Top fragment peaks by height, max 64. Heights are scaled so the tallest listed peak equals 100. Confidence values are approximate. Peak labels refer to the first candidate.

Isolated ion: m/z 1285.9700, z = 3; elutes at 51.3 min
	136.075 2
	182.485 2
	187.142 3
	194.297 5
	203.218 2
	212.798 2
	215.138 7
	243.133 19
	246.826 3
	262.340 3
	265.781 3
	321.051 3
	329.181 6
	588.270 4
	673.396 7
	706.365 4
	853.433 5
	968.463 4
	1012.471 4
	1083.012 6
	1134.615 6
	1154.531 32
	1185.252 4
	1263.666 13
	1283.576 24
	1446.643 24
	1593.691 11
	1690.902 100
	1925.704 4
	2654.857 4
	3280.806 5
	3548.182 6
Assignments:
706.365 → y6
853.433 → y7 +F
968.463 → y8 +D
1154.531 → y10 +GE
1283.576 → y11 +E
1446.643 → y12 +Y
1593.691 → y13 +F
1083.012 → y18^2+
329.181 → int EKA
136.075 → imm(Y)
Best match: VEKAKRALSSQHQ(+0.98)ARIEIESFYEGEDFSETLTR, 0.35; alternatively VEKAKRALSSQ(+0.98)HQARIEIESFYEGEDFSETLTR, 0.35; alternatively VEKAKRALSSQHQARIEIESFYEGEDFSETLTR selected as M+1, 0.20
Source protein: Endoplasmic reticulum chaperone BiP (HSPA5, P11021)
Position in protein: 292-324

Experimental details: The sample under study is from Homo sapiens. The fragmentation method was HCD.